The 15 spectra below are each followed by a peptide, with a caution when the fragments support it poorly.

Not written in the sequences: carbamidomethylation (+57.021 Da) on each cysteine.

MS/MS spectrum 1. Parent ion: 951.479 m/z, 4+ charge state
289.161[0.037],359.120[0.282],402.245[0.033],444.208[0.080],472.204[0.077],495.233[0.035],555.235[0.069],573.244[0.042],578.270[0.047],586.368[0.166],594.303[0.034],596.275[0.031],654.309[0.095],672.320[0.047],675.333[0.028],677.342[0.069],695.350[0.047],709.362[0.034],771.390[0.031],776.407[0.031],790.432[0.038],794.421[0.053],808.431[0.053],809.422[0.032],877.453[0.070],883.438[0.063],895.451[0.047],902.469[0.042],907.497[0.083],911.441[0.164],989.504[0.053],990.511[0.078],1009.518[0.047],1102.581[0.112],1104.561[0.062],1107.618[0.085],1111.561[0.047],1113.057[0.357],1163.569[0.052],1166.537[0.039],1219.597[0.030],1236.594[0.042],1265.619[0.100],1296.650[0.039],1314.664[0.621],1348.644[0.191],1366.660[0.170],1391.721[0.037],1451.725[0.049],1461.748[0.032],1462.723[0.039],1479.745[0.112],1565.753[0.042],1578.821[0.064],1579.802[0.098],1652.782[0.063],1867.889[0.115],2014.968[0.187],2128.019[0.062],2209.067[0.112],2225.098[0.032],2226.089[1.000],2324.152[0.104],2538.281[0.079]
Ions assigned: 289.161 -> y2, 402.245 -> y3, 586.368 -> y5, 902.469 -> y8, 989.504 -> y9, 1102.581 -> y10, 1314.664 -> y12, 1451.725 -> y13, 1565.753 -> y14, 1652.782 -> y15, 1867.889 -> y17, 2014.968 -> y18, 2128.019 -> y19, 2225.098 -> y20, 1113.057 -> y20^2, 2324.152 -> y21, 2538.281 -> y23, 359.120 -> b3, 472.204 -> b4, 573.244 -> b5, 672.320 -> b6, 771.390 -> b7, 1166.537 -> b12, 1265.619 -> b13, 1366.660 -> b14, 1479.745 -> b15, 1578.821 -> b16, 1296.650 -> y12-H2O, 555.235 -> b5-H2O, 654.309 -> b6-H2O, 1348.644 -> b14-H2O, 1461.748 -> b15-H2O, 1462.723 -> b15-NH3, 444.208 -> a4
Top hit: DENITVVGGHSGVTIVPLFSQSNHPDLSSNDALINR, 99%
Matched intensity: 58%

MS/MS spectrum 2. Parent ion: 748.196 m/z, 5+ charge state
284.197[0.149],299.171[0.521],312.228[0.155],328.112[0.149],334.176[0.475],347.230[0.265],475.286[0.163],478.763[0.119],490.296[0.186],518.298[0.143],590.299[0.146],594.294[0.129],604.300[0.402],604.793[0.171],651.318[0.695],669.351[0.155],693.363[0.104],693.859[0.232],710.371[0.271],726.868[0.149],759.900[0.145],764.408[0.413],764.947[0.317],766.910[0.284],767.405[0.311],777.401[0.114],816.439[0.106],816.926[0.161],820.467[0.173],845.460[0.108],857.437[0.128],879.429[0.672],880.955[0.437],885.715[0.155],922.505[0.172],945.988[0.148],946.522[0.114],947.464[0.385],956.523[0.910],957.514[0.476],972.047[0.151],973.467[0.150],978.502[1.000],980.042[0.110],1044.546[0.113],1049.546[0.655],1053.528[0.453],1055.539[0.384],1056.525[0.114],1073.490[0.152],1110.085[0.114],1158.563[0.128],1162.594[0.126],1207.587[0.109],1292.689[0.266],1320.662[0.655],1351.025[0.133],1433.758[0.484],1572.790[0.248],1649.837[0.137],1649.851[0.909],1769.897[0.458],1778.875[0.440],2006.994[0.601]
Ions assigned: 347.230 -> y3, 475.286 -> y5, 946.522 -> y9, 669.351 -> y12^2, 1649.851 -> y15, 1778.875 -> y16, 947.464 -> y17^2, 2006.994 -> y18, 1053.528 -> y19^2, 1110.085 -> y20^2, 1769.897 -> y31^2, 312.228 -> b3, 759.900 -> b13^2, 816.439 -> b14^2, 922.505 -> b16^2, 980.042 -> b17^2, 1044.546 -> b18^2, 1320.662 -> y12-NH3, 1433.758 -> y13-H2O, 816.926 -> y15-NH3^2, 880.955 -> y16-H2O^2, 284.197 -> int. VLA
Top hit: VVLAACSWQRPHLIVLDEPTNYLDRDSLGALSK, 90%
Matched intensity: 36%

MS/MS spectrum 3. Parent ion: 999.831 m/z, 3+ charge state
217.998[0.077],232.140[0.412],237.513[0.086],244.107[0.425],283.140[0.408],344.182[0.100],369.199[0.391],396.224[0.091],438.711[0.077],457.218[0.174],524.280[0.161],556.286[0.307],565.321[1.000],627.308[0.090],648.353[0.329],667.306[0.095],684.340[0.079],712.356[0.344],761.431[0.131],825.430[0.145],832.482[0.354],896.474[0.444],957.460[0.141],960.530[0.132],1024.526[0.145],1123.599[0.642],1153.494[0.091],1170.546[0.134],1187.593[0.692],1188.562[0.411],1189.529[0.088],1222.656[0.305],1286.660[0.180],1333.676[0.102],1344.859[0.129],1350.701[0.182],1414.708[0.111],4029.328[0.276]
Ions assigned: 232.140 -> y2, 369.199 -> y3, 565.321 -> y5, 712.356 -> y6, 825.430 -> y7, 896.474 -> y8, 1024.526 -> y9, 1187.593 -> y10, 1286.660 -> y11, 1414.708 -> y12, 244.107 -> b2, 457.218 -> b4, 556.286 -> b5, 684.340 -> b6, 957.460 -> b8, 1188.562 -> b11, 648.353 -> y6-CH4SO, 832.482 -> y8-CH4SO, 960.530 -> y9-CH4SO, 1123.599 -> y10-CH4SO, 1170.546 -> b11-H2O, 283.140 -> int. PAN, 396.224 -> int. PANL, 524.280 -> int. PANLQ
Top hit: WGVNVQCLSGSPANLQVYQAIM(+15.99)PVHGR, 99%
Matched intensity: 81%

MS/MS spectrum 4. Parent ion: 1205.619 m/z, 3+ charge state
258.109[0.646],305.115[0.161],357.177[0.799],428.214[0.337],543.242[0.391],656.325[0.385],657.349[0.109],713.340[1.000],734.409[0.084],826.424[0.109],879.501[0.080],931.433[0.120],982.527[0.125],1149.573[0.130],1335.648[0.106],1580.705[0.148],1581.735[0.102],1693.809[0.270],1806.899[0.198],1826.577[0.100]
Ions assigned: 1149.573 -> y10, 1335.648 -> y12, 1580.705 -> y14, 1693.809 -> y15, 1806.899 -> y16, 258.109 -> b3, 357.177 -> b4, 428.214 -> b5, 543.242 -> b6, 656.325 -> b7, 713.340 -> b8, 826.424 -> b9, 982.527 -> b11
Top hit: (+42.01)-SGAVADLGLVGLAVMGQNIILNMADHGYTIAAFNR, 90%
Matched intensity: 86%

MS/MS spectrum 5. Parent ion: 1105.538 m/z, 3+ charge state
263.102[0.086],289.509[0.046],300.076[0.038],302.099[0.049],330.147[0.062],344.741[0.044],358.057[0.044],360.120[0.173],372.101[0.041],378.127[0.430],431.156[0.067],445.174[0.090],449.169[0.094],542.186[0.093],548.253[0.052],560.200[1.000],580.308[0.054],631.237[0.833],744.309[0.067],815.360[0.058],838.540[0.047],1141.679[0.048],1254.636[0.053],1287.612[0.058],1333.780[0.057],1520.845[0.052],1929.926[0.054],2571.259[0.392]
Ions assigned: 2571.259 -> y22, 330.147 -> b3, 445.174 -> b4, 560.200 -> b5, 631.237 -> b6, 744.309 -> b7, 815.360 -> b8, 542.186 -> b5-H2O, 263.102 -> int. FD, 302.099 -> int. DDA, 378.127 -> int. FDD, 449.169 -> int. AFDD
Top hit: (-17.03)-QAFDDAIAELDTLSEESYKDSTLIM(+15.99)QLLR, 60%; else other, 40%

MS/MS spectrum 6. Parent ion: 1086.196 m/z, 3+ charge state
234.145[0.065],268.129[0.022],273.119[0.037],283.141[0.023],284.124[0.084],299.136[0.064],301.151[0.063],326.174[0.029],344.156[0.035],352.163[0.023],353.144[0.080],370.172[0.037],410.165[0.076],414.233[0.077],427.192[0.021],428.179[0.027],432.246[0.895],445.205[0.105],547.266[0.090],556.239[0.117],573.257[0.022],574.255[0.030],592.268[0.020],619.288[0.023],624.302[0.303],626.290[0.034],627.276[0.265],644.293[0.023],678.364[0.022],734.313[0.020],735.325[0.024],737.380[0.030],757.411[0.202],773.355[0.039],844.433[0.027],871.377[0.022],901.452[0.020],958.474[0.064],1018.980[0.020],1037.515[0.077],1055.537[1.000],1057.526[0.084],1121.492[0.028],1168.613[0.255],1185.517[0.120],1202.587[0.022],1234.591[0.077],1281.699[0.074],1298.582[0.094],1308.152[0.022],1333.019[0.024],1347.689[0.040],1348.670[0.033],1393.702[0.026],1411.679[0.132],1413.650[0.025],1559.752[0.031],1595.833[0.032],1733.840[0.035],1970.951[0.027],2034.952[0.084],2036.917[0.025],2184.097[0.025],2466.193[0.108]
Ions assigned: 234.145 -> y2, 432.246 -> y4, 547.266 -> y5, 757.411 -> y7, 844.433 -> y8, 901.452 -> y9, 958.474 -> y10, 1055.537 -> y11, 1168.613 -> y12, 1281.699 -> y13, 1595.833 -> y15, 2466.193 -> y22, 301.151 -> b3, 445.205 -> b5, 573.257 -> b6, 644.293 -> b7, 414.233 -> y4-H2O, 1037.515 -> y11-H2O, 283.141 -> b3-H2O, 284.124 -> b3-NH3, 370.172 -> b4-H2O, 427.192 -> b5-H2O, 428.179 -> b5-NH3, 556.239 -> b6-NH3, 626.290 -> b7-H2O, 627.276 -> b7-NH3, 773.355 -> b8-H2O, 871.377 -> b9-NH3, 273.119 -> int. SGQ, 299.136 -> int. PGGS, 344.156 -> int. SGQA, 619.288 -> int. PQM(+15.99)VF, 734.313 -> int. PQM(+15.99)VFD
Top hit: QATSGQAFPQM(+15.99)VFDHWQILPGGSPLDPTSK, 98%
Matched intensity: 71%

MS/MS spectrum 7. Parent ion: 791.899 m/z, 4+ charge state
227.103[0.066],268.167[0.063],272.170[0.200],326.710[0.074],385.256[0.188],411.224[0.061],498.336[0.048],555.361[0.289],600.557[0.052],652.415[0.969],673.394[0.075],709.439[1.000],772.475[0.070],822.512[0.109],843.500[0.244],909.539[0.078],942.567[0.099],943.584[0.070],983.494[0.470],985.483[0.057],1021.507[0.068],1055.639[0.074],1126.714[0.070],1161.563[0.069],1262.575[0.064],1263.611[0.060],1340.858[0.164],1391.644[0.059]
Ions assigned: 272.170 -> y2, 385.256 -> y3, 498.336 -> y4, 555.361 -> y5, 652.415 -> y6, 326.710 -> y6^2, 709.439 -> y7, 822.512 -> y8, 909.539 -> y9, 1161.563 -> b9, 1391.644 -> b11, 268.167 -> int. LGP
Top hit: ELTLEHYQFTEKDLDTEYSLGPGILPR, 90%
Matched intensity: 64%

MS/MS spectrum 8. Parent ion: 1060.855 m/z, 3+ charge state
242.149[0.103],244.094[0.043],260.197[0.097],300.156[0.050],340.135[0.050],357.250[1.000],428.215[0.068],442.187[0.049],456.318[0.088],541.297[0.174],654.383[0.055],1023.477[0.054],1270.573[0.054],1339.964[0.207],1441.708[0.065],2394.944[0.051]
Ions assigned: 260.197 -> y2, 357.250 -> y3, 456.318 -> y4, 1441.708 -> y12, 300.156 -> b3, 428.215 -> b4, 541.297 -> b5, 654.383 -> b6, 1270.573 -> b11, 242.149 -> int. IQ
Top hit: ADIQLLDDEEQVEQIQQEDGWELVPLK, 90%
Matched intensity: 79%

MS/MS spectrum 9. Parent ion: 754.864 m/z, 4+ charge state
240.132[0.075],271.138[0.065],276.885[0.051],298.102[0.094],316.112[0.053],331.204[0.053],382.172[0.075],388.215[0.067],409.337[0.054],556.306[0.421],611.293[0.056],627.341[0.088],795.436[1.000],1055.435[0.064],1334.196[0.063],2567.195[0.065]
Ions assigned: 388.215 -> y4, 556.306 -> y6, 627.341 -> y7, 795.436 -> y9, 316.112 -> b3, 298.102 -> b3-H2O, 240.132 -> int. PAA, 271.138 -> int. AQA
Top hit: (+42.01)-ADSEQKPQEQQAQAQAAQGGQPAAPAGPSK, 60%; else other, 40%

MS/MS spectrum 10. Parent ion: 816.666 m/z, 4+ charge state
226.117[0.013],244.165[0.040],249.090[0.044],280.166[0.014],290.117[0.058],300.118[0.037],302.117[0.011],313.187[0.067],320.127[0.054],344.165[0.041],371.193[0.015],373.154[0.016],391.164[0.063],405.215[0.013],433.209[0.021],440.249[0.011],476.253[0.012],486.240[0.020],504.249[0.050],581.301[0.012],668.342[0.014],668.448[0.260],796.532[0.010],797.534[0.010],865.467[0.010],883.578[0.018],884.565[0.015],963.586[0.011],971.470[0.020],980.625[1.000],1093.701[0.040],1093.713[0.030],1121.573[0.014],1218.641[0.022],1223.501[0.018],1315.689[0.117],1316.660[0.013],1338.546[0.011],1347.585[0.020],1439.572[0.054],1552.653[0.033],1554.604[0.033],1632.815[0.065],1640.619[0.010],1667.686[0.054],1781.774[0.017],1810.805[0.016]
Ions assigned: 668.448 -> y6, 796.532 -> y7, 883.578 -> y8, 980.625 -> y9, 1093.713 -> y10, 433.209 -> b4, 504.249 -> b5, 963.586 -> y9-NH3, 344.165 -> b3-H2O, 440.249 -> b5-CH4SO, 486.240 -> b5-H2O, 405.215 -> a4, 476.253 -> a5, 249.090 -> int. TM(+15.99), 290.117 -> int. M(+15.99)AA, 302.117 -> int. TM(+15.99)A-H2O, 313.187 -> int. PSK, 320.127 -> int. TM(+15.99)A, 371.193 -> int. AAID, 391.164 -> int. TM(+15.99)AA, 581.301 -> int. PTRPE, 797.534 -> y7 isotope
Top hit: ITM(+15.99)AAIDPTRPEGPEDEDSEIPSKPLAVLR, 60%; else other, 40%

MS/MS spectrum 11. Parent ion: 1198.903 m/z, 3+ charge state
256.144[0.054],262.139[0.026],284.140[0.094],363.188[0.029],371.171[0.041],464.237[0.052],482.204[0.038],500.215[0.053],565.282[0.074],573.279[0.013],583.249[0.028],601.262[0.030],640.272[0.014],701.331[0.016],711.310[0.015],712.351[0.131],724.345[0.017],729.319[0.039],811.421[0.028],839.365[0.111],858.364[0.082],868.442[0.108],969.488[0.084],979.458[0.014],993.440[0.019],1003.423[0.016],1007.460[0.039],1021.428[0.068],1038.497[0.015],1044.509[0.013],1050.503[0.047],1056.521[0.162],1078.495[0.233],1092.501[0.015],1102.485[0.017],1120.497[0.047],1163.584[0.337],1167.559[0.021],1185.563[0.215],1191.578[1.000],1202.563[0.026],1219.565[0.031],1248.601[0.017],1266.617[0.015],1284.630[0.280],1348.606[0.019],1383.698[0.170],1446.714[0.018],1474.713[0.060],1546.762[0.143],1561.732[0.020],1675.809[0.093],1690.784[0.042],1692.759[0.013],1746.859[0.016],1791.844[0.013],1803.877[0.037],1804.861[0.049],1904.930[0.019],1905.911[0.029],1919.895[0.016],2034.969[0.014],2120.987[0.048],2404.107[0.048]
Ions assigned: 262.139 -> y2, 363.188 -> y3, 464.237 -> y4, 565.282 -> y5, 712.351 -> y6, 811.421 -> y7, 868.442 -> y8, 969.488 -> y9, 1056.521 -> y10, 1185.563 -> y11, 1284.630 -> y12, 1383.698 -> y13, 1546.762 -> y14, 1675.809 -> y15, 1803.877 -> y17, 2120.987 -> y20, 2404.107 -> y22, 1202.563 -> y22^2, 724.345 -> b5, 839.365 -> b6, 1007.460 -> b8, 1078.495 -> b9, 1191.578 -> b10, 1474.713 -> b12, 1561.732 -> b13, 1690.784 -> b14, 1791.844 -> b15, 1919.895 -> b17, 1167.559 -> y11-H2O, 1266.617 -> y12-H2O, 979.458 -> a8, 1050.503 -> a9, 1163.584 -> a10, 1446.714 -> a12, 256.144 -> int. PW-CO, 284.140 -> int. PW, 371.171 -> int. PWS, 500.215 -> int. PWSE, 601.262 -> int. PWSET
Top hit: FYQERDPAAIPWSETGAEYVVESTGVFTTTDK, 99%
Matched intensity: 86%

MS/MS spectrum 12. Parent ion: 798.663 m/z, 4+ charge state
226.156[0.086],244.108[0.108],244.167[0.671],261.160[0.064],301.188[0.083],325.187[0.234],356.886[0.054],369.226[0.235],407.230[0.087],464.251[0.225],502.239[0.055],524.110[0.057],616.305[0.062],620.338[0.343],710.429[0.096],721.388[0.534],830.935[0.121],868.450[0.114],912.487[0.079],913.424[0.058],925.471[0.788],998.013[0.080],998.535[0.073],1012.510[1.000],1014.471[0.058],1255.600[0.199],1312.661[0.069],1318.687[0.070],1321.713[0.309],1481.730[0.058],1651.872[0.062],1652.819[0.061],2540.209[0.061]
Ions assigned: 244.167 -> y2, 407.230 -> y3, 464.251 -> y4, 620.338 -> y6, 721.388 -> y7, 868.450 -> y8, 925.471 -> y9, 1012.510 -> y10, 1255.600 -> y12, 1321.713 -> b11, 830.935 -> b15^2, 912.487 -> b16^2, 226.156 -> y2-H2O, 325.187 -> b3-H2O, 244.108 -> int. GW, 616.305 -> int. PNGAYI
Top hit: LTQPDKLLQHFPNGAYIGWSGFTGVGYPK, 90%
Matched intensity: 79%

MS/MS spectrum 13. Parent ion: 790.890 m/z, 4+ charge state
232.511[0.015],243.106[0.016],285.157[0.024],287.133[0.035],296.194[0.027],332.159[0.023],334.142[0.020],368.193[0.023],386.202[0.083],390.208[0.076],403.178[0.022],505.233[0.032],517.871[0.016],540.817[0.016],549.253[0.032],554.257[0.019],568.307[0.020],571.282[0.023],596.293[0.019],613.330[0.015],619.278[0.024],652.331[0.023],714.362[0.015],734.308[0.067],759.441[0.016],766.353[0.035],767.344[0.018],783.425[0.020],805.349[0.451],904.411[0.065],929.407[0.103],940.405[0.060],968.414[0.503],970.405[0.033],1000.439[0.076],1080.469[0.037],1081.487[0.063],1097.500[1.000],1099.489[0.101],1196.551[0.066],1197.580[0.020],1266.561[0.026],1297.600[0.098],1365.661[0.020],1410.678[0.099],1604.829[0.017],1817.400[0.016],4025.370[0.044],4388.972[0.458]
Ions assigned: 390.208 -> y3, 505.233 -> y4, 619.278 -> y5, 766.353 -> y6, 929.407 -> y7, 1000.439 -> y8, 1097.500 -> y9, 549.253 -> y9^2, 1196.551 -> y10, 1297.600 -> y11, 1410.678 -> y12, 734.308 -> b6, 805.349 -> b7, 403.178 -> b7^2, 968.414 -> b8, 1081.487 -> b9, 1266.561 -> b12, 1365.661 -> b13, 1080.469 -> y9-NH3, 904.411 -> b8-CH4SO, 285.157 -> int. NAV, 287.133 -> int. TNA, 332.159 -> int. PAY, 386.202 -> int. AVTN
Top hit: M(+15.99)RETAEAYLGGAVTNAVITVPAYFNDSQR, 99%
Matched intensity: 74%

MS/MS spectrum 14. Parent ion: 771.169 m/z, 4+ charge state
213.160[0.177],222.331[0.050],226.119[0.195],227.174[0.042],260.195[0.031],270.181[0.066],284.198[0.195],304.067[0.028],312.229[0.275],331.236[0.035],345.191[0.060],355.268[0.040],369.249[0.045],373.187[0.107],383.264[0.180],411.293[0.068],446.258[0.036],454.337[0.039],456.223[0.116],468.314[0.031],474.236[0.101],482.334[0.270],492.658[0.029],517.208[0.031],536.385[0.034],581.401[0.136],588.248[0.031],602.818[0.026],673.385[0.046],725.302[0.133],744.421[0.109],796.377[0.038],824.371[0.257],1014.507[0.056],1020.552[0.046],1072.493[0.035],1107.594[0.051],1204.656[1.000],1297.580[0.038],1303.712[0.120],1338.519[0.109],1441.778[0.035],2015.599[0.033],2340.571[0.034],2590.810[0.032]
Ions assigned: 260.195 -> y2, 331.236 -> y3, 446.258 -> y4, 673.385 -> y6, 744.421 -> y7, 1020.552 -> y9, 1107.594 -> y10, 1204.656 -> y11, 602.818 -> y11^2, 1303.712 -> y12, 1014.507 -> y19^2, 312.229 -> b3, 411.293 -> b4, 482.334 -> b5, 581.401 -> b6, 454.337 -> a5, 213.160 -> int. VL, 226.119 -> int. PGA, 270.181 -> int. VAV, 284.198 -> int. LVA, 373.187 -> int. PGAF, 383.264 -> int. VLVA, 517.208 -> int. PTCSA
Top hit: VVLVAVPGAFTPTCSAAHVPSYLANLDALK, 90%
Matched intensity: 71%

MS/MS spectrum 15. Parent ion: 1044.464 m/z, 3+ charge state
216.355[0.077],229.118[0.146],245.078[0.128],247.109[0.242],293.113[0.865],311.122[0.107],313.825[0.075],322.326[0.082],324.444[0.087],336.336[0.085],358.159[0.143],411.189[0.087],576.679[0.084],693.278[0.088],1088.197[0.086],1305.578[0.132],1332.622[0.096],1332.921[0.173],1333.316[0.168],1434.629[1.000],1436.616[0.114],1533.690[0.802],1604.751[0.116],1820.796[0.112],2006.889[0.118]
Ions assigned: 311.122 -> y2, 245.078 -> b2, 358.159 -> b3, 1305.578 -> b11, 1434.629 -> b12, 1533.690 -> b13, 1604.751 -> b14, 1820.796 -> b16, 2006.889 -> b18, 293.113 -> y2-H2O, 411.189 -> b4-H2O, 229.118 -> int. DL
Top hit: EDLAALERDYEEVATDSVGDDEGLEVEY, 90%
Matched intensity: 72%

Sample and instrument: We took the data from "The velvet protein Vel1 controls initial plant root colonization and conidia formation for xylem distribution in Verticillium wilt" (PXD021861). The sample comes from Verticillium dahliae JR2. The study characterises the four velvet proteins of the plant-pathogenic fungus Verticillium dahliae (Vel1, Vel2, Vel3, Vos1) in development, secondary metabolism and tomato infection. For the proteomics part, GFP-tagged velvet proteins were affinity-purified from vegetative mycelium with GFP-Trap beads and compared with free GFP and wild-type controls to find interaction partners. The sample was digested using trypsin. The instrument used was Q Exactive HF. The peak lists were processed by MaxQuant, which moves fragments of known charge to their 1+ m/z.